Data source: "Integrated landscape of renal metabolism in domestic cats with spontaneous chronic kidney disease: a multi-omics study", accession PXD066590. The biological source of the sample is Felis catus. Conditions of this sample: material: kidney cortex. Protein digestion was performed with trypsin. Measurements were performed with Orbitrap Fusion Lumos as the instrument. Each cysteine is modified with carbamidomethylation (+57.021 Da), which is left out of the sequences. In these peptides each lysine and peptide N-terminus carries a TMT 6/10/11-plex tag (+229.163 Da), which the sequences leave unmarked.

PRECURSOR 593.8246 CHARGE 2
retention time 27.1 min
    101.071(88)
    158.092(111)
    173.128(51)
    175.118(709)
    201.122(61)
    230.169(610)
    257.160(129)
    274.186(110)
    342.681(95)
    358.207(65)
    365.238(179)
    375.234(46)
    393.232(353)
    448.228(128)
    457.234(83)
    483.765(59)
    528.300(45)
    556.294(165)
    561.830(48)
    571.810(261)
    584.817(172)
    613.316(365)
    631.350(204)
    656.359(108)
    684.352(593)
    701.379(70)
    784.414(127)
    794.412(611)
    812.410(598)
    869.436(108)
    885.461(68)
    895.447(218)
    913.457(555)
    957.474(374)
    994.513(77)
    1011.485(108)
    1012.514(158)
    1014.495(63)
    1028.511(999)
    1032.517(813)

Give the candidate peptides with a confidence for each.
YYGAQTVR
Conf.: 0.99

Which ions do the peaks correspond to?
101.071 = imm(Q) | 158.092 = y1-NH3 | 173.128 = int TV-CO | 175.118 = y1 | 201.122 = int TV | 230.169 = intact tag | 257.160 = y2-NH3 | 274.186 = y2 | 358.207 = y3-NH3 | 365.238 = a1 | 375.234 = y3 | 393.232 = b1 | 528.300 = a2 | 556.294 = b2 | 584.817 = prec-H2O++ | 613.316 = b3 | 631.350 = y6 | 656.359 = a4 | 684.352 = b4 | 784.414 = a5 | 794.412 = y7 | 812.410 = b5 | 885.461 = a6 | 895.447 = b6-H2O | 913.457 = b6 | 994.513 = b7-H2O

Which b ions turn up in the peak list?
b1, b2, b3, b4, b5 and b6.

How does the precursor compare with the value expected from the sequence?
Compared with the calculated m/z (593.8245), the error amounts to +0.1 ppm.

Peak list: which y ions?
y1, y2, y3, y6 and y7.